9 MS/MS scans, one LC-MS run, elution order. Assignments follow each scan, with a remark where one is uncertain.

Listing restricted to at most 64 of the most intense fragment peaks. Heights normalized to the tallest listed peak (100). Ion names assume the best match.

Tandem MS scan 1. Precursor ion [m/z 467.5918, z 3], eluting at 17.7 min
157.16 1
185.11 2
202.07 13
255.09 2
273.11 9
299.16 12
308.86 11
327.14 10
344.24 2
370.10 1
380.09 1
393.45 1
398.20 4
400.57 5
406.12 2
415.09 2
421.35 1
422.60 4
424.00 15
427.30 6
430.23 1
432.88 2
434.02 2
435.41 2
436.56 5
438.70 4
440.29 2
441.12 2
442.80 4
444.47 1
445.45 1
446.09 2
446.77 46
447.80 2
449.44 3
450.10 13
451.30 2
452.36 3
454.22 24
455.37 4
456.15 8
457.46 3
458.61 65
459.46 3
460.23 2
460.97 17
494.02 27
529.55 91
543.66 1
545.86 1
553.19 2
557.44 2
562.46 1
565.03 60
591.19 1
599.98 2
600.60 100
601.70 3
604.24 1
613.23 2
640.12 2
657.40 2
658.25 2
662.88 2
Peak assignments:
ion	m/z
y4++	308.86
y7++ +ALD	458.61
y8++ +A	494.02
y9++ +A	529.55
y10++ +A	565.03
y11++ +A	600.60
y12++ +N	657.40
b2 +SN	202.07
b3 +A	273.11
b4 +A	344.24
b10++	457.46
b3-H2O	255.09
b5-NH3	398.20
b4-NH3 or b8-H2O++	327.14
Ranking:
1. SNAAAAALDKK(+57.02)QR (less likely, 35%)
2. SNAAAAALDK(+57.02)KQR (less likely, 30%)
The doubt is over which residue is modified.

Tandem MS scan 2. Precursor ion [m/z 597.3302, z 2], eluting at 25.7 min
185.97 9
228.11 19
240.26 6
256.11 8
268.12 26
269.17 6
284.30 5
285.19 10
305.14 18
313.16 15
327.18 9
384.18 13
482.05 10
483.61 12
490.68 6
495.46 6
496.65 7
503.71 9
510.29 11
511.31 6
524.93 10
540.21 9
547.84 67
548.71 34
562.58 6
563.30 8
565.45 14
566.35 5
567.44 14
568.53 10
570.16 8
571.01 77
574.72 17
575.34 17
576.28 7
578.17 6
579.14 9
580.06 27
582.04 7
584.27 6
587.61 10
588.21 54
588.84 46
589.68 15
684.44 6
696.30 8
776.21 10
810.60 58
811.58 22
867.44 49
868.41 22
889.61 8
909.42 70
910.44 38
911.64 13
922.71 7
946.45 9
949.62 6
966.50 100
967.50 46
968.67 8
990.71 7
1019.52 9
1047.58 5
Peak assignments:
ion	m/z
y4	510.29
y5 +E(+57.02)	696.30
y6 +N	810.60
y7 +G	867.44
y8 +V	966.50
y9++ +K	547.84
b2 +VK	228.11
b3 +V	327.18
b4 +G	384.18
b6 +NE(+57.02)	684.44
b8 +YV	946.45
b9 +T	1047.58
prec-H2O++	588.21
y6 M+1	811.58
y7 M+1	868.41
y8 M+1	967.50
Ranking:
1. VKVGNE(+57.02)YVTK (about even, 55%)
2. VKVGNEYVTK(+57.02) (less likely, 15%)
The doubt is over which residue is modified.

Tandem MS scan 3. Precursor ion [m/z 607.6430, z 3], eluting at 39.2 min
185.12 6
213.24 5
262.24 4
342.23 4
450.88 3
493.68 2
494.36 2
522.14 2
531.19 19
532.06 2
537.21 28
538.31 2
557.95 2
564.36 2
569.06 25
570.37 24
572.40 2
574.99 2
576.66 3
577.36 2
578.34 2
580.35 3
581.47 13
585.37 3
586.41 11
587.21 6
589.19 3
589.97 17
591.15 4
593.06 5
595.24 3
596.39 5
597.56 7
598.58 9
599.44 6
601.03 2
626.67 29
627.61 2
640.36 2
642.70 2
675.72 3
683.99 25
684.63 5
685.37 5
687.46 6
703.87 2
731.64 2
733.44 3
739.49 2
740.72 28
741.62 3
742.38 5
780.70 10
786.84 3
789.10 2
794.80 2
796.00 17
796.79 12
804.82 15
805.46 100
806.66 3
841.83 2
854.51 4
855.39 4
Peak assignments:
ion	m/z
y2 +SR	262.24
y10++	626.67
y11++ +D	683.99
y12++ +I	740.72
y13++ +E	804.82
y13+++	537.21
y14++ +V	854.51
b2 +LV	213.24
b3 +E	342.23
b5 +ID	570.37
b6 +N(+0.98)	685.37
b7 +G	742.38
b13++	780.70
y13-H2O++	796.00
a2	185.12
y8-H2O++ or y13-H2O+++	531.19
y9++ or b10-H2O++	569.06
Ranking:
1. LVEIDN(+0.98)GKQREFESR (highly likely, 90%)
Modifications: deamidation on N6
Error: +0.4 ppm
Order not shown by the fragments: K8-E13, S14-R15

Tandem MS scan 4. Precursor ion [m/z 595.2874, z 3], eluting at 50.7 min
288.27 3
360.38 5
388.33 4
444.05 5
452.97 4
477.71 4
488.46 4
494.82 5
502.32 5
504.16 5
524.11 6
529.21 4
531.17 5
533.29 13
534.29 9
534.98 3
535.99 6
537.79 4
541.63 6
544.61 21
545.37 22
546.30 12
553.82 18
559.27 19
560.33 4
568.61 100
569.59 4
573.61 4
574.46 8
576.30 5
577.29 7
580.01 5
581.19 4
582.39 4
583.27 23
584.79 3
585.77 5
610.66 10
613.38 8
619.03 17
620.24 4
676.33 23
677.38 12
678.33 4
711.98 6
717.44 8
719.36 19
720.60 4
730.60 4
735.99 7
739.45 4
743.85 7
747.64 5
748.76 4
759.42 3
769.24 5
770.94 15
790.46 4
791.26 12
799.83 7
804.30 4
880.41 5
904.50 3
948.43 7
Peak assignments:
ion	m/z
y2 +LR	288.27
y4 +DV	502.32
y5 +G	559.27
y6 +C(+57.02)	719.36
y8 +GQ	904.50
y10++ +TY	584.79
y13++ +MKI	770.94
b6	717.44
b7 +Y	880.41
b9++ +GQ	533.29
y5 M+1	560.33
Ranking:
1. (+57.02)-GEMKITYGQC(+57.02)GDVLR (about even, 40%)
2. GE(+57.02)MKITYGQC(+57.02)GDVLR (less likely, 15%)
3. GEMK(+57.02)ITYGQC(+57.02)GDVLR (less likely, 5%)
4. GEM(+57.02)KITYGQC(+57.02)GDVLR (less likely, 5%)
The doubt is over which residue is modified.

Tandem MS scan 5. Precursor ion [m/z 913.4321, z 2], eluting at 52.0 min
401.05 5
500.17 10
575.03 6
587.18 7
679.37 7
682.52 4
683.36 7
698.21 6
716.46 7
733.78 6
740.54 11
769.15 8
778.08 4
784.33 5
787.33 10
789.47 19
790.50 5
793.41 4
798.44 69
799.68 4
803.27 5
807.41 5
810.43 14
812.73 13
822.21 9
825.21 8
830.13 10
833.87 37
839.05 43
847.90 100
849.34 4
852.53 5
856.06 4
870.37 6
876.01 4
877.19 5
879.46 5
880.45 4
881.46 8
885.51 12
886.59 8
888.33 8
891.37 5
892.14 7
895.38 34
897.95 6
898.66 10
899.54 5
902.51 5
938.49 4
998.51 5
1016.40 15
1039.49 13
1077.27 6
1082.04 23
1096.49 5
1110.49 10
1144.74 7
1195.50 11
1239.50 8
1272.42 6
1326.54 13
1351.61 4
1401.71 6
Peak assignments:
ion	m/z
y6	810.43
y7 +Q	938.49
y8 +T	1039.49
y9 +A	1110.49
y10 +E	1239.50
y11 +S	1326.54
y15++	856.06
b4	401.05
b5 +V	500.17
b6 +S	587.18
b8 +EA	787.33
b9 +T	888.33
b10 +Q	1016.40
b12 +QQ	1272.42
b14++ +H(+57.02)E	798.44
b15++ +V	847.90
y6-NH3	793.41
b7-H2O	698.21
b8-H2O	769.15
b9-H2O	870.37
b10-H2O	998.51
b14-H2O++	789.47
b15-H2O++	839.05
Ranking:
1. DGEVVSEATQQQH(+57.02)EVL (about even, 60%)
2. DGEVVSEATQQQHE(+57.02)VL (less likely, 15%)
The doubt is over which residue is modified.

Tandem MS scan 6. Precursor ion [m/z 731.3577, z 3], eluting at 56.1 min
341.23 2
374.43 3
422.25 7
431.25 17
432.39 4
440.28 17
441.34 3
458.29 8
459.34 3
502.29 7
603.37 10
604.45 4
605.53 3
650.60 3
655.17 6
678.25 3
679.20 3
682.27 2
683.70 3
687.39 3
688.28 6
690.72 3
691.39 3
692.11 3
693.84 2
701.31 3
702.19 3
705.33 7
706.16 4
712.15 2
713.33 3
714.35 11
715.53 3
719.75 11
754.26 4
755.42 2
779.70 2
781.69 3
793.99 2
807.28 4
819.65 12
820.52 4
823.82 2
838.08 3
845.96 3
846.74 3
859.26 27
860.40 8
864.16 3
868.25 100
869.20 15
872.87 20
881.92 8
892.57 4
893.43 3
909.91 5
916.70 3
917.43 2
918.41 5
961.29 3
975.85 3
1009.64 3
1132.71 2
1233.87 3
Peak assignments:
ion	m/z
y4	431.25
y5 +A	502.29
y6 +T	603.37
y9 +VSE	918.41
y14++	691.39
y16++ +QQ	819.65
y17++ +P	868.25
y18++ +V	917.43
b5	458.29
b14++	687.39
b17++ +SET	845.96
b19++ +AG	909.91
y7-H2O	714.35
b4-H2O	341.23
b5-H2O	440.28
y17-H2O++ or y17-NH3++	859.26
b18-H2O++ or b18-NH3++	872.87
y4 M+1	432.39
b5-H2O M+1	441.34
b5 M+1	459.34
y6 M+1	604.45
y7-H2O M+1	715.53
Ranking:
1. SLASVPQQN(+0.98)GFSGVSETAGAQR (highly likely, 85%)
2. SLASVPQQ(+0.98)NGFSGVSETAGAQR (less likely, 5%)
The doubt is over which residue is modified.
Modifications: deamidation on N9
Error: +0.3 ppm
Order not shown by the fragments: S1-S4, N9-G13, S15-E16, A20-R22

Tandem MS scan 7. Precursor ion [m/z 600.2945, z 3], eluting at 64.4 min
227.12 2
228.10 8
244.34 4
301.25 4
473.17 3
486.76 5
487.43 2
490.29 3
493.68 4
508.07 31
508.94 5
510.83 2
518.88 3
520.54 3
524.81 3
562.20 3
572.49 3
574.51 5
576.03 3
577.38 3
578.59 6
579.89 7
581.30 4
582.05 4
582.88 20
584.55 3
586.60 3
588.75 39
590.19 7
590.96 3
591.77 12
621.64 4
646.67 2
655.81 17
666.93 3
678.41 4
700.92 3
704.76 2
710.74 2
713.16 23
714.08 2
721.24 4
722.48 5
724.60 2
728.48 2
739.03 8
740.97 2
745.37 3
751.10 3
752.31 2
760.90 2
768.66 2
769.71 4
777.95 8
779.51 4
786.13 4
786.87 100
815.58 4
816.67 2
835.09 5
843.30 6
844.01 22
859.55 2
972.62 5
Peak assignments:
ion	m/z
y4	577.38
y5 +T	678.41
y6 +T	779.51
y10++	655.81
y11++ +D	713.16
y12++ +F	786.87
b2 +LN	228.10
b4 +FD	490.29
b6-H2O	745.37
Ranking:
1. LNFDLC(+57.02)KETTFE(+57.02)PK (about even, 40%)
2. LNFDLC(+57.02)K(+57.02)ETTFEPK (less likely, 15%)
3. LNFDLC(+57.02)KE(+57.02)TTFEPK (less likely, 10%)
The doubt is over which residue is modified.

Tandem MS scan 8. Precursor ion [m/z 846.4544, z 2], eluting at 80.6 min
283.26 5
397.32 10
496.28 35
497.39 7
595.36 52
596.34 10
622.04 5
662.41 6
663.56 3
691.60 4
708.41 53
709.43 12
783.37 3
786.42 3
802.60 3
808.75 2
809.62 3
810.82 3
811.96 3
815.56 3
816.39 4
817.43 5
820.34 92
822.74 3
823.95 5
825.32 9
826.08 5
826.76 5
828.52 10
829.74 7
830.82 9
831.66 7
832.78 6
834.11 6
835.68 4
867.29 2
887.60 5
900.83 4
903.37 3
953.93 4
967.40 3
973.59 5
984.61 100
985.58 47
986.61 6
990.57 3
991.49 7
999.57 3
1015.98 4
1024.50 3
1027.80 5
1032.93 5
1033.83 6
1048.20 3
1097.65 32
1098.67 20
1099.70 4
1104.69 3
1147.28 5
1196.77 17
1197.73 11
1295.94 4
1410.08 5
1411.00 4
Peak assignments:
ion	m/z
y5	662.41
y8 +GPA	887.60
y9 +P	984.61
y10 +L	1097.65
y11 +V	1196.77
b2 +(+57.02)-PQ	283.26
b3 +N	397.32
b4 +V	496.28
b5 +V	595.36
b6 +L	708.41
b4 M+1	497.39
b5 M+1	596.34
b6 M+1	709.43
y9 M+1	985.58
y10 M+1	1098.67
y11 M+1	1197.73
Ranking:
1. (+57.02)-PQNVVLPGPAPWGFR (more likely than not, 75%)

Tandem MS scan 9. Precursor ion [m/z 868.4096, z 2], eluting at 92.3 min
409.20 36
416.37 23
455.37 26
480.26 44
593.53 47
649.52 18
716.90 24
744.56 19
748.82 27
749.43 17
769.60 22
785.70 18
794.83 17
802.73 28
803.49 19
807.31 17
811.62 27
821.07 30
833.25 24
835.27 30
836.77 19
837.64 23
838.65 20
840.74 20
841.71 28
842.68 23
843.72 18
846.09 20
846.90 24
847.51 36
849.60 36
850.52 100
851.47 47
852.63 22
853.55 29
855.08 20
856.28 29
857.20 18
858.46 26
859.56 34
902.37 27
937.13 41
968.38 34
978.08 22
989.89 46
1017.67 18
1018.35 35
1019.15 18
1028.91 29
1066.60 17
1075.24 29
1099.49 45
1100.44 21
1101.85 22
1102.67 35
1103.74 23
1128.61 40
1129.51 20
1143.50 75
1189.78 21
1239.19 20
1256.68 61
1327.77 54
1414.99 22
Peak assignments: none made
Ranking: no reliable match

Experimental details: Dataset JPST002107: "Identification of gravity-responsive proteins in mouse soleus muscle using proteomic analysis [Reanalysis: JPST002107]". The sample originates from Mus musculus. The sample: strain: C57BL/6J; material: soleus muscle; treatment: hypergravity. Cleaved with trypsin. Run on LTQ Orbitrap Elite. Fragment m/z values are accurate only to about 0.5.